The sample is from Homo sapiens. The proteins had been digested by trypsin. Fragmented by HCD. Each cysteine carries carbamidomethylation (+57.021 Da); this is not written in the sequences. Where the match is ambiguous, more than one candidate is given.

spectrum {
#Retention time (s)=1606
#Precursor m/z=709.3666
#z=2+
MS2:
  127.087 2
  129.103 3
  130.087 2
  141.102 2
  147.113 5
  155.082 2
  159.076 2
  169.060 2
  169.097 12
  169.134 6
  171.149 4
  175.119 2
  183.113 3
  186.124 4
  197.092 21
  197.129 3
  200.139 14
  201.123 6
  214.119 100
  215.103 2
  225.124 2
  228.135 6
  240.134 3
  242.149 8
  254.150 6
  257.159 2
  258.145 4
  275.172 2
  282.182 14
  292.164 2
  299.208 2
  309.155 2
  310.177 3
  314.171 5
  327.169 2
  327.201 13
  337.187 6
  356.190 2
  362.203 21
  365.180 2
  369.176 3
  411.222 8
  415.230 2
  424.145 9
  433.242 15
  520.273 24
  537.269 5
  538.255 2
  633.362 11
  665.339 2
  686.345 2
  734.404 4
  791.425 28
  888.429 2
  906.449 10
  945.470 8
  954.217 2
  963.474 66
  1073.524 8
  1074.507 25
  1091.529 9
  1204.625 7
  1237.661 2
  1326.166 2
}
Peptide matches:
#1 VNIQGN(deam)GTLSASQK [confident]
Theoretical neutral mass: 1416.7209 Da
Error: -1.6 ppm
Explained intensity: 79%
From protein: HEPACAM family member 2 (HEPACAM2, A8MVW5)
Location: 124-137
Neutral mass: 1416.719 Da
Fragment assignments: y1 at 147.11; y2 at 275.17; y3 at 362.20; y4 at 433.24; y5 at 520.27; y6 at 633.36; y7 at 734.40; y8 at 791.43; y9 at 906.45; y10 at 963.47; y11 at 1091.53; y12 at 1204.63; b2 at 214.12; b3 at 327.20; y1-H2O at 129.10; y1-NH3 at 130.09; y2-H2O at 257.16; y2-NH3 at 258.15; y4-H2O at 415.23; y10-H2O at 945.47; y11-H2O at 1073.52; y11-NH3 at 1074.51; y11-H2O(2+) at 537.27; b2-NH3 at 197.09; b3-NH3 at 310.18; a2 at 186.12; a3 at 299.21; GT internal at 159.08; LS-H2O internal at 183.11; NI-CO internal at 200.14; LS internal at 201.12; NI internal at 228.14; IQ internal at 242.15; NIQ internal at 356.19